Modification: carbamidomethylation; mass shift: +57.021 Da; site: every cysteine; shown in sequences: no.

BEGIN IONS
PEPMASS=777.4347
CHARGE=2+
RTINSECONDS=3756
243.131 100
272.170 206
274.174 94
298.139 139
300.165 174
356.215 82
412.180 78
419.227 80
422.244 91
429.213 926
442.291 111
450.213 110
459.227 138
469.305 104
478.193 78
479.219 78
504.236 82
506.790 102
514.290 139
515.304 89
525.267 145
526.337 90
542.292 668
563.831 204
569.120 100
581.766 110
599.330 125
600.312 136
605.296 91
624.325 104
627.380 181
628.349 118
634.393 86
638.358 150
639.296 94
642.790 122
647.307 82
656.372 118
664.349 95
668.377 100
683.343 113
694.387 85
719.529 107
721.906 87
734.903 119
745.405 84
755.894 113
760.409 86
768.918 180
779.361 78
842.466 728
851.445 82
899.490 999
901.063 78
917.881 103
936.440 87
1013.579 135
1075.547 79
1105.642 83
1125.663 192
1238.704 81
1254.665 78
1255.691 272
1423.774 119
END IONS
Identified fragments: y(7) = 745.405, y(8) +P = 842.466, y(9) +G = 899.490, y(10)(2+) +L = 506.790, y(11) +L = 1125.663, b(2) +WL = 300.165, b(3) +E = 429.213, b(4) +L = 542.292, b(6)-18 = 694.387, a(2) = 272.170, precursor-17(2+) = 768.918, internal-LE = 243.131, internal-LEL = 356.215
Plausible peptides:
- WLELLGPNNSLVAK | 85%
- something else | 15%
Modifications: none; Calculated monoisotopic mass: 1552.8613 Da; Precursor error: -4.2 ppm; Backbone bonds with an ion: 6 of 13; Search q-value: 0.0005; Observed mass: 1552.855 Da; Cleavage: one end was not made by the enzyme; Order not shown by the fragments: W1-L2, N8-K14

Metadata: Experimental condition: organism: Macaca fascicularis; material: sperm. Cleavage enzyme: trypsin. The peptides were measured on timsTOF Pro.